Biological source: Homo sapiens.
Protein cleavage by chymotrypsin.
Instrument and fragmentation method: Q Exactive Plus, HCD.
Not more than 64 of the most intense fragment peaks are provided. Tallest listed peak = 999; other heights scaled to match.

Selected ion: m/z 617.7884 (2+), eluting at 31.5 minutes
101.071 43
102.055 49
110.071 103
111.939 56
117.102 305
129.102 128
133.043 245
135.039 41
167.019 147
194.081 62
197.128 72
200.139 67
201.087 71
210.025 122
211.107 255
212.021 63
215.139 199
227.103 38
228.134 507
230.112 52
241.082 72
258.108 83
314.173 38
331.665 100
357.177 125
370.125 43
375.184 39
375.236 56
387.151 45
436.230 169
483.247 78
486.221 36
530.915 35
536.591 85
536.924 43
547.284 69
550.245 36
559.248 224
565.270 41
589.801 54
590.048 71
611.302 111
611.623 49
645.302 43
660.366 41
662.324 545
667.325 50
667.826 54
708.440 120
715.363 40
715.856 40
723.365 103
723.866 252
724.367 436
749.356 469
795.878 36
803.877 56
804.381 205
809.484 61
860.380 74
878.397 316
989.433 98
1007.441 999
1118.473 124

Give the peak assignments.
  436.230 y4
  565.270 y5
  662.324 y6
  331.665 y6²⁺
  749.356 y7
  375.184 y7²⁺
  878.397 y8
  1007.441 y9
  228.134 b2
  357.177 b3
  486.221 b4
  645.302 y6-NH3
  860.380 y8-H2O
  989.433 y9-H2O
  1118.473 y10-NH3
  559.248 y10-H2O²⁺
  211.107 b2-NH3
  200.139 a2
  227.103 PE internal
  230.112 QE-CO internal
  258.108 QE internal
  387.151 QEE internal
  101.071 imm. Q
  102.055 imm. E

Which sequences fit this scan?
VQEESPEGGRF
P(correct): 99%

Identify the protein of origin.
Arf-GAP with GTPase, ANK repeat and PH domain-containing protein 1 (AGAP1, Q9UPQ3), residues 97 to 107; the same sequence is also encoded elsewhere (other genes: 1).

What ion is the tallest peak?
The peak at m/z 1007.441 is the ion y9, which here means the last 9 residues (EESPEGGRF), charge 1+.

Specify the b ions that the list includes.
b2, b3 and b4.

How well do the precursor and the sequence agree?
We calculate m/z 617.7886, so the error is -0.3 ppm.